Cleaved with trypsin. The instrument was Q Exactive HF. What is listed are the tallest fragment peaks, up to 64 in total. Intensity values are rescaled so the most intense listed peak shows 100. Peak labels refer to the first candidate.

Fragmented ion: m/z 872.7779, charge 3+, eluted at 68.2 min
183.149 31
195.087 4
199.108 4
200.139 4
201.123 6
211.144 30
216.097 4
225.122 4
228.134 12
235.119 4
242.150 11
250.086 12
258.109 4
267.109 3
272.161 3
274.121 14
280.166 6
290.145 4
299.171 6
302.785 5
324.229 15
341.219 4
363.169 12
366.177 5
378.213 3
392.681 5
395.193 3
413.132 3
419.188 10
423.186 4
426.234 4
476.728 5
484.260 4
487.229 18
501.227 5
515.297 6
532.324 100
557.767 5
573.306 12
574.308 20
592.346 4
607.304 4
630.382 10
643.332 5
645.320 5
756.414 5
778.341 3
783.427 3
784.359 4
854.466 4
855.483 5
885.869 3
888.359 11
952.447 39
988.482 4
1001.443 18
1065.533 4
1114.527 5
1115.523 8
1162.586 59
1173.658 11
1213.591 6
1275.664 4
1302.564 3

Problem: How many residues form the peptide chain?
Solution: The peptide has 23 residues.

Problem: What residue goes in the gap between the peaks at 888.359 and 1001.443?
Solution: For a gap of 113.084, the match is leucine or isoleucine (L/I), with residue mass 113.084.

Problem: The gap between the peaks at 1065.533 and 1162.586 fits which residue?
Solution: The gap is 97.053, which matches proline (P), residue mass 97.053.

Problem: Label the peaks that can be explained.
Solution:
m/z 290.145: y(2)
m/z 419.188: y(3)
m/z 784.359: y(6)
m/z 392.681: y(6)²⁺
m/z 952.447: y(8)
m/z 476.728: y(8)²⁺
m/z 1065.533: y(9)
m/z 1162.586: y(10)
m/z 1275.664: y(11)
m/z 888.359: b(8)
m/z 1001.443: b(9)
m/z 501.227: b(9)²⁺
m/z 1114.527: b(10)
m/z 557.767: b(10)²⁺
m/z 1213.591: b(11)
m/z 607.304: b(11)²⁺
m/z 216.097: a(2)
m/z 324.229: internal-LPL
m/z 341.219: internal-IVQ
m/z 366.177: internal-HLD
m/z 643.332: internal-PHTHGI

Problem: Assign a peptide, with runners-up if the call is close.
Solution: NEDPHTHGIIVQLPLPAHLDEDR - 99%

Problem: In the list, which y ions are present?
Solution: y2, y3, y6, y8, y9, y10 and y11.